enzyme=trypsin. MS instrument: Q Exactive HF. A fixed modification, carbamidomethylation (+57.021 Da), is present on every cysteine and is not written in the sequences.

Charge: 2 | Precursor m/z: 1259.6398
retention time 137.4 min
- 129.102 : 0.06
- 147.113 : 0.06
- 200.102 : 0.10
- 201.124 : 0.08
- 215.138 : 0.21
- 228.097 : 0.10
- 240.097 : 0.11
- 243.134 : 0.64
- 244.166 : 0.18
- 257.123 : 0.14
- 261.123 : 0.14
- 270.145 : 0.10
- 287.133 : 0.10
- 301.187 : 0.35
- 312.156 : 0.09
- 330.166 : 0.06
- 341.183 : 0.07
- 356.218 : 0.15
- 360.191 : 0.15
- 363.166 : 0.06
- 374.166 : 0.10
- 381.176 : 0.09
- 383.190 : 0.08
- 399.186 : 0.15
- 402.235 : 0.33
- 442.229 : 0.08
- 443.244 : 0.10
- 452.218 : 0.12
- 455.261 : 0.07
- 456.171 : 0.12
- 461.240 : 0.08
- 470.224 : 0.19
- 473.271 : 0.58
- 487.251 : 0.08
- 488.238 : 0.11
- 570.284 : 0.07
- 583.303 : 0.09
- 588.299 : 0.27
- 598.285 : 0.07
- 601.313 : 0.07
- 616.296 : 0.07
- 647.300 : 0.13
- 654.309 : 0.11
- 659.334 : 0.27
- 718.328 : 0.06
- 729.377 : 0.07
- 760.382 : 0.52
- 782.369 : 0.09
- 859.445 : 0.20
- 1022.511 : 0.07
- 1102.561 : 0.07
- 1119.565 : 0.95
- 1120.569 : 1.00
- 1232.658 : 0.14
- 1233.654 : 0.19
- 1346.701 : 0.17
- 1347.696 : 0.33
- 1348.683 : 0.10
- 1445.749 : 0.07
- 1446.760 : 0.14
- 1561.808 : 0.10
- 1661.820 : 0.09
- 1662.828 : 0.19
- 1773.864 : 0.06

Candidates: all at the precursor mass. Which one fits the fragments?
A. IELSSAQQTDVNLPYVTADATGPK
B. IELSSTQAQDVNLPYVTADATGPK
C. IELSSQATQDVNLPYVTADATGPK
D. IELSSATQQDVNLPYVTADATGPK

A
A count of matched b and y ions gives 20 for A, 17 for B, 18 for C and 18 for D.

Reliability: high, 99%
Peak annotations:
147.113 y1
244.166 y2
301.187 y3
402.235 y4
473.271 y5
588.299 y6
659.334 y7
760.382 y8
859.445 y9
1022.511 y10
1119.565 y11
1232.658 y12
1346.701 y13
1445.749 y14
1661.820 y16
243.134 b2
356.218 b3
443.244 b4
601.313 b6
729.377 b7
129.102 y1-H2O
455.261 y5-H2O
570.284 y6-H2O
583.303 b6-H2O
215.138 a2
200.102 int(AQ)
201.124 int(LS)
257.123 int(QQ)
261.123 int(PY)
287.133 int(SAQ)
312.156 int(ELS-H2O)
330.166 int(ELS)
360.191 int(PYV)
374.166 int(SSAQ)
442.229 int(DVNL)
461.240 int(PYVT)
647.300 int(PYVTAD)
1120.569 y11 isotope
1233.654 y12 isotope